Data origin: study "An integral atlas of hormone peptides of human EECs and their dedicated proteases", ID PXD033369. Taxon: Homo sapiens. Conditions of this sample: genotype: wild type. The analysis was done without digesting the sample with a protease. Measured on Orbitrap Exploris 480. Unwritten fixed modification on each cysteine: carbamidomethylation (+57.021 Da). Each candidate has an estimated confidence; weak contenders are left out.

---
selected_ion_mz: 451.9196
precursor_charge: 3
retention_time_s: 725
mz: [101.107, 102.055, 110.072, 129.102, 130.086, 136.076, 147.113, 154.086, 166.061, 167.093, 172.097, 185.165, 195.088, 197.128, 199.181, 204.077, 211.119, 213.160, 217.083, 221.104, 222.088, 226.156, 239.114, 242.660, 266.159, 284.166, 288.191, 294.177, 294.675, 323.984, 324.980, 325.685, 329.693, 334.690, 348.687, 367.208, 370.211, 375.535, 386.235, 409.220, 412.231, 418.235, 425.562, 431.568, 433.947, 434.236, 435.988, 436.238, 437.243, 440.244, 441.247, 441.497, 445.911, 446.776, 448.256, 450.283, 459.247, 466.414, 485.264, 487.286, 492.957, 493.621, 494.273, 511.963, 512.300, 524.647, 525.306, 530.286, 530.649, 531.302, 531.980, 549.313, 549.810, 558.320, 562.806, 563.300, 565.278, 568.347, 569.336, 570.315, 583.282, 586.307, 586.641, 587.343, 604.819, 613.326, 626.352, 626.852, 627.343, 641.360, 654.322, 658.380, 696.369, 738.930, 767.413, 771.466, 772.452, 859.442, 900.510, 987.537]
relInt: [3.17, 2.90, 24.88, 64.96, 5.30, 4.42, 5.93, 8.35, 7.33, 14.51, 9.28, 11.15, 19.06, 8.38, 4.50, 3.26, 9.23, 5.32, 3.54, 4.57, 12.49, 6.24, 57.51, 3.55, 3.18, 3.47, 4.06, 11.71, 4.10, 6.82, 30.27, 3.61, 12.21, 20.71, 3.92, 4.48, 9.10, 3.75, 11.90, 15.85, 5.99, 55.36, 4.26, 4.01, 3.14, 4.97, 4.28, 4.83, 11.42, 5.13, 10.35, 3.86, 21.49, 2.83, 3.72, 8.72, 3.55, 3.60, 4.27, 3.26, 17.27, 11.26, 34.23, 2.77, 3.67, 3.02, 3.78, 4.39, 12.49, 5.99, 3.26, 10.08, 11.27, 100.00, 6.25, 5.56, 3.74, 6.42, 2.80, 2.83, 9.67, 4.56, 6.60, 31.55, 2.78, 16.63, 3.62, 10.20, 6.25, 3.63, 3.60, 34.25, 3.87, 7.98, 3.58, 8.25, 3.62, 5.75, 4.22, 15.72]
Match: THKSEIAHRFK
Probability correct: 0.99
Next best: none
PTMs: none
Elemental formula: C60H96N20O16
Theoretical neutral mass: 1352.7313 Da
Matched intensity: 56%
Bond coverage: 9 of 10
Protein's organism: Bos taurus
Neutral mass: 1352.737 Da
Ion assignments:
- y1, 147.113
- y3, 450.283
- y4, 587.343
- y5, 658.380
- y5++, 329.693
- y6, 771.466
- y6++, 386.235
- y7, 900.510
- y8, 987.537
- y8++, 494.273
- y9++, 558.320
- y10++, 626.852
- y10+++, 418.235
- b2, 239.114
- b3, 367.208
- b5, 583.282
- b6, 696.369
- b6++, 348.687
- b7, 767.413
- y1-H2O, 129.102
- y1-NH3, 130.086
- y4-NH3, 570.315
- y5-NH3, 641.360
- y8-H2O++, 485.264
- y9-H2O++, 549.313
- y9-NH3++, 549.810
- b2-H2O, 221.104
- b5-H2O, 565.278
- a2, 211.119
- precursor-H2O+++, 445.911
- SE internal, 217.083
- HK internal, 266.159
- imm(K), 101.107
- imm(E), 102.055
- imm(H), 110.072